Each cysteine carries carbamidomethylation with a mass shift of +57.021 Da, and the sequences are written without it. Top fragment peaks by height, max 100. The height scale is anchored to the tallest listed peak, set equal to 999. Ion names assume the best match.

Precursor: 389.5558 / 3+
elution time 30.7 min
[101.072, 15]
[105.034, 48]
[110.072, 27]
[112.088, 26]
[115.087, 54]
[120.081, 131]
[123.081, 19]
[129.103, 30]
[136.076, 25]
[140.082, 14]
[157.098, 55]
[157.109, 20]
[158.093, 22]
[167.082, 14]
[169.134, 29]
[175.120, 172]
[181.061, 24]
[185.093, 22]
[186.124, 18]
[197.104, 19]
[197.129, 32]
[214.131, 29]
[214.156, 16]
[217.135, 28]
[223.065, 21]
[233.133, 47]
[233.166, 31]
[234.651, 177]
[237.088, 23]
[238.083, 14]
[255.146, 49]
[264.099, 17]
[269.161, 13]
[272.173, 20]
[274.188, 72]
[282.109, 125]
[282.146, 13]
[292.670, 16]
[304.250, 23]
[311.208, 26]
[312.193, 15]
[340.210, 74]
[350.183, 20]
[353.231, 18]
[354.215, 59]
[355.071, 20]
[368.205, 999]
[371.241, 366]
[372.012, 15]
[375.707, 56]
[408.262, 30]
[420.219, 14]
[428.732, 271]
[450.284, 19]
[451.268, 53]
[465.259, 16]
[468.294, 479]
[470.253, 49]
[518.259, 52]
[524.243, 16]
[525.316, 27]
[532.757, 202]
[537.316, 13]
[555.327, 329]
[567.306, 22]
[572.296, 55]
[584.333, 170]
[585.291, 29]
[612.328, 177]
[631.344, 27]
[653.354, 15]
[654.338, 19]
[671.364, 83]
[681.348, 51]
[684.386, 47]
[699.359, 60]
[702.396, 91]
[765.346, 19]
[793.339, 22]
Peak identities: y1 +R 175.120 | y2 +V 274.188 | y3 +P 371.241 | y3(2+) 186.124 | y4 +P 468.294 | y4(2+) 234.651 | y5 +S 555.327 | y6 +F 702.396 | b2 +RG 214.131 | b4 +PG 368.205 | b5 +P 465.259 | b5(2+) 233.133 | b6 +F 612.328 | b7 +S 699.359 | b7(2+) 350.183 | y1-H2O 157.109 | y1-NH3 158.093 | y3-H2O 353.231 | y3-NH3 354.215 | y4-H2O 450.284 | y4-NH3 451.268 | y5-H2O 537.316 | y5-H2O(2+) 269.161 | y6-H2O 684.386 | b2-NH3 197.104 | b7-H2O 681.348 | a4 340.210 | a6 584.333 | a7 671.364 | int SP-CO 157.098 | int SP-H2O 167.082 | int PV-CO 169.134 | int SP 185.093 | int PV 197.129 | int SPP 282.146 | imm. R-NH3 112.088 | imm. F 120.081
Peptide: RGPGPFSPPVR
ID confidence: 0.99
Mods: none
Molecular formula: C53H83N17O13
Monoisotopic mass: 1165.6356 Da
Precursor mass error: +8.5 ppm
Share of listed intensity explained: 71%
Source protein: Receptor-type tyrosine-protein phosphatase S (PTPRS, Q13332)
Measured neutral mass: 1165.646 Da
Residues the ladder does not order: R1-G2, P3-G4

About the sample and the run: Sample source (organism): Homo sapiens. The sample was digested using trypsin. The peptide ions were fragmented by HCD.